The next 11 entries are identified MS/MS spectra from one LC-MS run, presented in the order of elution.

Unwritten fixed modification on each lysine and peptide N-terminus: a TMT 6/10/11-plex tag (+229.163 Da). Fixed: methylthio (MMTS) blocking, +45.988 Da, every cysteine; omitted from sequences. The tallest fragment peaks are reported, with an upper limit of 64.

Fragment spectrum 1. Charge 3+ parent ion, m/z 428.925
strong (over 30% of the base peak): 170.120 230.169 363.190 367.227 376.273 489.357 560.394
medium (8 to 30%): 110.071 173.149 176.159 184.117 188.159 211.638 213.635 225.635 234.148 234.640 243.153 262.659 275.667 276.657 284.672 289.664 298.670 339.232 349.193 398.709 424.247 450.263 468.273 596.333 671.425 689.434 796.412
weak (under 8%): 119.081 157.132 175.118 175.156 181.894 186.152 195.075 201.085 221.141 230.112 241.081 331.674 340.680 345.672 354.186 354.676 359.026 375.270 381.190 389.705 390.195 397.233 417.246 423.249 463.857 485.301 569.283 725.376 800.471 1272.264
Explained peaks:
- 376.273: y1
- 489.357: y2
- 560.394: y3
- 689.434: y4
- 367.227: b1
- 184.117: b1 2+
- 468.273: b2
- 234.640: b2 2+
- 596.333: b3
- 298.670: b3 2+
- 725.376: b4
- 363.190: b4 2+
- 796.412: b5
- 398.709: b5 2+
- 671.425: y4-H2O
- 800.471: y5-NH3
- 450.263: b2-H2O
- 225.635: b2-H2O 2+
- 289.664: b3-H2O 2+
- 354.186: b4-H2O 2+
- 354.676: b4-NH3 2+
- 389.705: b5-H2O 2+
- 390.195: b5-NH3 2+
- 339.232: a1
- 423.249: precursor-NH3 3+
- 201.085: internal-EA
- 230.112: internal-TQ
- 110.071: immonium H
- 230.169: tag ion
ID: HTQEALK (confidence 99%)

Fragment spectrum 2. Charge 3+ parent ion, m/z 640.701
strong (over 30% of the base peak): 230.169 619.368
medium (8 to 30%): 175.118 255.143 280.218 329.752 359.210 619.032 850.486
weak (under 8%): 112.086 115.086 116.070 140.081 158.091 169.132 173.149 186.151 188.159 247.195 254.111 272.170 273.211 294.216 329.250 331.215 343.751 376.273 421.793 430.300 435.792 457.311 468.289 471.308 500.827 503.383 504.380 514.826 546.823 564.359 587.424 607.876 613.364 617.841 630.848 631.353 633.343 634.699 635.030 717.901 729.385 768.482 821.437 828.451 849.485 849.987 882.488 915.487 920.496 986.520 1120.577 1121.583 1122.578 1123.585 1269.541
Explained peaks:
- 175.118: y1
- 272.170: y2
- 468.289: y4
- 729.385: y7
- 828.451: y8
- 915.487: y9
- 986.520: y10
- 587.424: b1
- 294.216: b1 2+
- 343.751: b2 2+
- 546.823: b6 2+
- 158.091: y1-NH3
- 255.143: y2-NH3
- 717.901: b10-H2O 2+
- 619.368: precursor-CH4SO 3+
- 634.699: precursor-H2O 3+
- 635.030: precursor-NH3 3+
- 112.086: immonium R-NH3
- 230.169: tag ion
ID: KVM[+15.9949]TASVSSSPVPR (confidence 99%)

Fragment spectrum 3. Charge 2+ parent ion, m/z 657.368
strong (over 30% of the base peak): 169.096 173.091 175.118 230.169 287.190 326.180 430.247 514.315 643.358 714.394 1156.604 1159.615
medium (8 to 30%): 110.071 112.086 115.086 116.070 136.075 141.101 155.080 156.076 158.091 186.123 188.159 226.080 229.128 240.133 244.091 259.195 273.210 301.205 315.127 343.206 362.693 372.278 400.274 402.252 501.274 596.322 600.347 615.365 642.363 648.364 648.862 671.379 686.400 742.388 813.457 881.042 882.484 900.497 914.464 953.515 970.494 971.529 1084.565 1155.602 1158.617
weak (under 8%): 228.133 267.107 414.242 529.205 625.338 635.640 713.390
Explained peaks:
- 175.118: y1
- 343.206: y3
- 414.242: y4
- 501.274: y5
- 600.347: y6
- 671.379: y7
- 914.464: y9
- 287.190: b1
- 400.274: b2
- 514.315: b3
- 643.358: b4
- 714.394: b5
- 813.457: b6
- 900.497: b7
- 971.529: b8
- 158.091: y1-NH3
- 229.128: y2-NH3
- 326.180: y3-NH3
- 882.484: b7-H2O
- 953.515: b8-H2O
- 259.195: a1
- 372.278: a2
- 615.365: a4
- 686.400: a5
- 648.364: precursor-H2O 2+
- 141.101: internal-AP-CO
- 169.096: internal-AP
- 226.080: internal-NE-H2O
- 228.133: internal-IN
- 240.133: internal-APA
- 244.091: internal-NE
- 315.127: internal-NEA
- 112.086: immonium R-NH3
- 230.169: tag ion
ID: GINEAVSAPAR (confidence 99%)

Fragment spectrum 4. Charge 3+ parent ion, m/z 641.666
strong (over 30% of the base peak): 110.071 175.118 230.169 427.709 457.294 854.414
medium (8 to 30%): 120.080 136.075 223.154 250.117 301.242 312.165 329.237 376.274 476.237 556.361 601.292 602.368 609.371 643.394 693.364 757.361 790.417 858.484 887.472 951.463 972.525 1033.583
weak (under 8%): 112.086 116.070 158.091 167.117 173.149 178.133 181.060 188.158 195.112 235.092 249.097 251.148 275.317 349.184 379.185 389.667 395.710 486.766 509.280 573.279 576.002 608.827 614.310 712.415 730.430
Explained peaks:
- 175.118: y1
- 573.279: y5
- 757.361: y7
- 379.185: y7 2+
- 854.414: y8
- 427.709: y8 2+
- 951.463: y9
- 476.237: y9 2+
- 329.237: b1
- 457.294: b2
- 556.361: b3
- 643.394: b4
- 730.430: b5
- 858.484: b6
- 972.525: b7
- 158.091: y1-NH3
- 312.165: y3-NH3
- 509.280: y5-CH4SO
- 693.364: y7-CH4SO
- 790.417: y8-CH4SO
- 395.710: y8-CH4SO 2+
- 887.472: y9-CH4SO
- 712.415: b5-H2O
- 301.242: a1
- 167.117: internal-PP-CO
- 195.112: internal-PP
- 112.086: immonium R-NH3
- 230.169: tag ion
ID: VQVSSQNPPPSPM[+15.9949]PGR (confidence 99%)

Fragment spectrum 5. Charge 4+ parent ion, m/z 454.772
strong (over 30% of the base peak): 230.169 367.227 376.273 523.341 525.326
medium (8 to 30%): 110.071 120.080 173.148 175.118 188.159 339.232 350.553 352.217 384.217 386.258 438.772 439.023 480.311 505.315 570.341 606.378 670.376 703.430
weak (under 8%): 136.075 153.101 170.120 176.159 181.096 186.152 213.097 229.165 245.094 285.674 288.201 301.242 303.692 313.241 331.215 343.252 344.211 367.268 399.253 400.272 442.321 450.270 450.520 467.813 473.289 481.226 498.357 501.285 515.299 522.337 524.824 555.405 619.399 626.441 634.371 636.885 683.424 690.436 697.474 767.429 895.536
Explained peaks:
- 376.273: y1
- 523.341: y2
- 670.376: y3
- 767.429: y4
- 384.217: y4 2+
- 367.227: b1
- 480.311: b2
- 467.813: b4 2+
- 525.326: b5 2+
- 350.553: b5 3+
- 606.378: y3-CH4SO
- 703.430: y4-CH4SO
- 352.217: y4-CH4SO 2+
- 339.232: a1
- 438.772: precursor-CH4SO 4+
- 450.270: precursor-H2O 4+
- 245.094: internal-PM[+15.9949]
- 473.289: internal-KD
- 570.341: internal-PKD
- 683.424: internal-LPKD
- 110.071: immonium H
- 120.080: immonium F
- 230.169: tag ion
- 439.023: precursor-CH4SO 4+ iso1
ID: HLPKDPM[+15.9949]FK (confidence 99%)

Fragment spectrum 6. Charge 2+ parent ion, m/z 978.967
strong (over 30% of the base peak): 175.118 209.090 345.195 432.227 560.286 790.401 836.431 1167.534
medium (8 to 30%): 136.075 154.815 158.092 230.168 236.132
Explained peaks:
- 175.118: y1
- 790.401: y8
- 345.195: b1
- 432.227: b2
- 560.286: b3
- 836.431: b5
- 1167.534: b8
- 158.092: y1-NH3
- 136.075: immonium Y
- 230.168: tag ion
ID: DSQIYSEDTGGTEAVR (confidence 90%)

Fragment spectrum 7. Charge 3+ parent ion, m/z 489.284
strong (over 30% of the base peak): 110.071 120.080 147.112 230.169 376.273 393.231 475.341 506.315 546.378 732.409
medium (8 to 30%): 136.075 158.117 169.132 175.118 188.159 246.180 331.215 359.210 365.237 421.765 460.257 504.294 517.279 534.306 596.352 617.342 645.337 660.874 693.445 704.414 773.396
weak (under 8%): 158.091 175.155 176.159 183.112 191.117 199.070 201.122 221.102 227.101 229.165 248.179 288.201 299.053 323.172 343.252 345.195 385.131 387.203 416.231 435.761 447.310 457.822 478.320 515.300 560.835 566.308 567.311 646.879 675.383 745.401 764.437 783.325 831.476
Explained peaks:
- 376.273: y1
- 475.341: y2
- 546.378: y3
- 693.445: y4
- 359.210: b1
- 460.257: b2
- 517.279: b3
- 645.337: b4
- 773.396: b5
- 331.215: a1
- 617.342: a4
- 745.401: a5
- 120.080: immonium F
- 230.169: tag ion
ID: ETGQQFAVK (confidence 99%)

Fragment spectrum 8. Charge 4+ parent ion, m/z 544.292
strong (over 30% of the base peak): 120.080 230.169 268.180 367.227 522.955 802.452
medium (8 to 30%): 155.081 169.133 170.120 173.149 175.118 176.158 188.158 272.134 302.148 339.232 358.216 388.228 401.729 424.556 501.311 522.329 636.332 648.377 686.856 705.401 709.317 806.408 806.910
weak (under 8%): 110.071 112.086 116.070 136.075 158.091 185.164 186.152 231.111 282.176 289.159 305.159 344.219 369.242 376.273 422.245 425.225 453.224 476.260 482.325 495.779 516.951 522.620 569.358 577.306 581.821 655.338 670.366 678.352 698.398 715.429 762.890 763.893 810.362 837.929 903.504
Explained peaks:
- 175.118: y1
- 289.159: y2
- 388.228: y3
- 501.311: y4
- 648.377: y5
- 705.401: y6
- 802.452: y7
- 401.729: y7 2+
- 903.504: y8
- 762.890: y11 2+
- 806.408: y12 2+
- 367.227: b1
- 282.176: b3 2+
- 636.332: b7 2+
- 424.556: b7 3+
- 686.856: b8 2+
- 763.893: b10 2+
- 158.091: y1-NH3
- 272.134: y2-NH3
- 339.232: a1
- 155.081: internal-PG
- 302.148: internal-PGF
- 709.317: internal-SCKD
- 110.071: immonium H
- 112.086: immonium R-NH3
- 120.080: immonium F
- 230.169: tag ion
- 806.910: y12 2+ iso1
ID: HPVSCKDTPGFIVNR (confidence 99%)

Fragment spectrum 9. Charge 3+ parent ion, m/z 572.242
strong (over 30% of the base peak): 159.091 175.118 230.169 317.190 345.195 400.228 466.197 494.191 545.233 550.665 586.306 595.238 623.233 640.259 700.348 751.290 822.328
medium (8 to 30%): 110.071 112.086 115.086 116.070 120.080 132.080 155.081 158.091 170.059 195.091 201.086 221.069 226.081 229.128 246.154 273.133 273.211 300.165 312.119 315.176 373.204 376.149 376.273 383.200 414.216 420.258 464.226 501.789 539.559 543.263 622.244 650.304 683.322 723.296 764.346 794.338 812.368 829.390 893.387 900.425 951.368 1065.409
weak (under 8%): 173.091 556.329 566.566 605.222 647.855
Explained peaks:
- 175.118: y1
- 246.154: y2
- 317.190: y3
- 464.226: y4
- 650.304: y5
- 764.346: y6
- 893.387: y7
- 345.195: b1
- 494.191: b2
- 623.233: b3
- 751.290: b4
- 822.328: b5
- 951.368: b6
- 1065.409: b7
- 158.091: y1-NH3
- 229.128: y2-NH3
- 300.165: y3-NH3
- 400.228: y4-CH4SO
- 586.306: y5-CH4SO
- 700.348: y6-CH4SO
- 829.390: y7-CH4SO
- 900.425: y8-CH4SO
- 605.222: b3-H2O
- 466.197: a2
- 595.238: a3
- 723.296: a4
- 566.566: precursor-NH3 3+
- 173.091: internal-AE-CO
- 201.086: internal-AE
- 112.086: immonium R-NH3
- 159.091: immonium W
- 230.169: tag ion
ID: DCEQAENWM[+15.9949]AAR (confidence 99%)

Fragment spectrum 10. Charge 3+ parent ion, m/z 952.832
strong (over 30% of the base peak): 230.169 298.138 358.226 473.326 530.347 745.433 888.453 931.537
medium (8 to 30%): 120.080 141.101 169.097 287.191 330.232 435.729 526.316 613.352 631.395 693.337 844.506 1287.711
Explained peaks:
- 473.326: y2
- 530.347: y3
- 631.395: y4
- 745.433: y5
- 844.506: y6
- 931.537: y7
- 1287.711: y11
- 287.191: b1
- 358.226: b2
- 526.316: b4
- 613.352: b5
- 888.453: b8
- 330.232: a2
- 141.101: internal-AP-CO
- 169.097: internal-AP
- 298.138: internal-PAE
- 230.169: tag ion
ID: GAPASSSTPAEAELAGEGISVNTGPK (confidence 90%)

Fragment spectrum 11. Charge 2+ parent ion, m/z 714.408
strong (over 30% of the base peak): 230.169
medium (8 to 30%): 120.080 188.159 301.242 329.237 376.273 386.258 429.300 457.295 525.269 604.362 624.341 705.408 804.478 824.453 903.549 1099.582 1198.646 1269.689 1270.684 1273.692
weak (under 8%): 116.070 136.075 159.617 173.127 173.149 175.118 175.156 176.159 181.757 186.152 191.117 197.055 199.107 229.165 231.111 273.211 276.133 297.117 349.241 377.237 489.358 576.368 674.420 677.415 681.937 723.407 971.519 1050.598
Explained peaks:
- 376.273: y1
- 525.269: y2
- 624.341: y3
- 723.407: y4
- 824.453: y5
- 971.519: y6
- 1099.582: y8
- 329.237: b1
- 386.258: b2
- 457.295: b3
- 604.362: b4
- 705.408: b5
- 804.478: b6
- 903.549: b7
- 301.242: a1
- 429.300: a3
- 576.368: a4
- 677.415: a5
- 276.133: internal-GAF
- 120.080: immonium F
- 230.169: tag ion
ID: VGAFTVVCK (confidence 99%)

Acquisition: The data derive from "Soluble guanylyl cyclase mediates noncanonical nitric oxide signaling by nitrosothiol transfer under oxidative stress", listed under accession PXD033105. Species in the dataset: Mus musculus and Rattus norvegicus. Protease: trypsin. The experiment used Q Exactive HF as its mass spectrometer.